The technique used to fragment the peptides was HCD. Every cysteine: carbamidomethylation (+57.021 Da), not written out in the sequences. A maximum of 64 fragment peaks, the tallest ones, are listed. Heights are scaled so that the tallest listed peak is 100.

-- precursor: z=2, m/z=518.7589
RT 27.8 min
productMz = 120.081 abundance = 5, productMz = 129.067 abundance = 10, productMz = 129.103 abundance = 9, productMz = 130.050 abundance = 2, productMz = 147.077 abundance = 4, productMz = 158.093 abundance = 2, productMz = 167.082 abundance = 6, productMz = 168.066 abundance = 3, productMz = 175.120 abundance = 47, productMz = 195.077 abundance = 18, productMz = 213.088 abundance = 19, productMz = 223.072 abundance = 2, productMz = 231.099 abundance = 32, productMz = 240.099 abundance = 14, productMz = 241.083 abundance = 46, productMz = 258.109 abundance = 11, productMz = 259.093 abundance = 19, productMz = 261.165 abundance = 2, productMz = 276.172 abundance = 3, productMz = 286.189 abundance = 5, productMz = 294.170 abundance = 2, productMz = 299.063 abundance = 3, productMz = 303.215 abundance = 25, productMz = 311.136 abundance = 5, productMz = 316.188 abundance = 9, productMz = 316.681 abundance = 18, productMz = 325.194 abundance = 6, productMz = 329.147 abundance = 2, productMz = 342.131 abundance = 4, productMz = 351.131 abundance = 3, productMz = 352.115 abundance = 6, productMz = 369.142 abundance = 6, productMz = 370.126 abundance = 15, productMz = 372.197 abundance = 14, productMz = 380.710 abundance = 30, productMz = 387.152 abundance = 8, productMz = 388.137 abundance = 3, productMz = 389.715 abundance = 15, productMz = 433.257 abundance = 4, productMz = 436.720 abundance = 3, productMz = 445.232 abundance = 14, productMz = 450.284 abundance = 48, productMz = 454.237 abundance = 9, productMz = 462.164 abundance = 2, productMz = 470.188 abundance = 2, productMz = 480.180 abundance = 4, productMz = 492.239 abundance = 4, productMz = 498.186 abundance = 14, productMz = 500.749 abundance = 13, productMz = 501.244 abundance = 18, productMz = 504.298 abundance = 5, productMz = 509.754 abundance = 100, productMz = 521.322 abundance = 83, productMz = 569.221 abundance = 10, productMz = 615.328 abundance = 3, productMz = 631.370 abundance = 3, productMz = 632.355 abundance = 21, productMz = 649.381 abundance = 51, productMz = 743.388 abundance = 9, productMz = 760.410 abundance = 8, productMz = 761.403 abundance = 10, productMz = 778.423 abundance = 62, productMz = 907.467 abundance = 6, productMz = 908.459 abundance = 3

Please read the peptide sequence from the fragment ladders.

Given a precursor m/z of 518.7589 and a charge of 2+, the neutral mass equals 1035.503 Da.

y series, reading in from the C-terminus, initial value water plus a proton (19.018):
y1 175.120: +156.102 = R
y2 303.215: +128.095 = K
y3 450.284: +147.069 = F
y4 521.322: +71.038 = A
y5 649.381: +128.059 = Q
y6 778.423: +129.042 = E
y7 907.467: +129.044 = E
From the final y ion to the whole peptide (MH+): 129.04 = E

b ladder as read from the N-terminus, with a proton (1.007) as the base:
b2 259.093: +258.086 = tentatively E + E
b3 388.137: +129.044 = E

The match is the peptide EEEQAFKR. Its calculated mass is 1035.499 Da.

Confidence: 99%
Fragment ions: 509.75 [precursor-H2O++]; 521.32 [y4]; 778.42 [y6]; 649.38 [y5]; 450.28 [y3]; 175.12 [y1]; 241.08 [b2-H2O]; 231.10 [a2]; 380.71 [y6-H2O++]; 303.22 [y2]; 632.36 [y5-NH3]; 259.09 [b2]; 316.68 [y5-NH3++]; 370.13 [b3-H2O]; 389.72 [y6++]; 498.19 [b4-H2O]; 240.10 [internal-EQ-H2O]; 445.23 [y7-H2O++]; 258.11 [internal-EQ]; 569.22 [b5-H2O]; 761.40 [y6-NH3]; 454.24 [y7++]; 387.15 [internal-EEQ]; 760.41 [y6-H2O]; 369.14 [internal-EEQ-H2O]; 907.47 [y7]; 325.19 [y5++]; 120.08 [imm F]; 504.30 [y4-NH3]; 311.14 [internal-EQA-H2O]; 286.19 [y2-NH3]; 433.26 [y3-NH3]; 388.14 [b3]; 276.17 [internal-FK]; 329.15 [internal-EQA]; 261.17 [y4++]; 158.09 [y1-NH3]